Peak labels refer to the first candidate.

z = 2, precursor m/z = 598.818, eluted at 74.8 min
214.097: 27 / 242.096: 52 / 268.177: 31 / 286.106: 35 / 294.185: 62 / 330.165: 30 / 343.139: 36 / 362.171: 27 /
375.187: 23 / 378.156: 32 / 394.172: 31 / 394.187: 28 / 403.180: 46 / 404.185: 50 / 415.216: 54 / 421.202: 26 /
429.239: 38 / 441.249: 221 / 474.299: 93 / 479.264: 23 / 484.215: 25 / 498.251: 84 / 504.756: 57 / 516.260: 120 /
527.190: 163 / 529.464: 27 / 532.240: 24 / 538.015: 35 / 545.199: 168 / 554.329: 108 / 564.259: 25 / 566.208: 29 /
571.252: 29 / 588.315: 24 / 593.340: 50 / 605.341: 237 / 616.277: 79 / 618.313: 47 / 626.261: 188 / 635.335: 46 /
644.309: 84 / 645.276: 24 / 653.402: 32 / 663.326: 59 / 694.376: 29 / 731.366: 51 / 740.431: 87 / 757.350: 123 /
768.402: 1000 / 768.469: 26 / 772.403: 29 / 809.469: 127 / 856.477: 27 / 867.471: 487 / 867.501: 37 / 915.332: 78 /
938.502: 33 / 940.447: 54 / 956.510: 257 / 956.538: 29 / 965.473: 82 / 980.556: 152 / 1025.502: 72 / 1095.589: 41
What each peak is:
- 474.299: y4
- 605.341: y5
- 768.402: y6
- 867.471: y7
- 980.556: y8
- 1095.589: y9
- 330.165: b3
- 429.239: b4
- 588.315: y5-NH3
Top candidate: TDIVYMVLSR
Certainty: 99%
Formula: C53H89N13O16S
Calculated monoisotopic mass: 1195.6271 Da
Matched intensity: 38%
Bond coverage: 6 of 9
Precursor neutral mass: 1195.621 Da

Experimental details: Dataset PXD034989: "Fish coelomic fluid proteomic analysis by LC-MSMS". Peptides were produced with trypsin as the protease. Measurements were performed with timsTOF Pro as the instrument.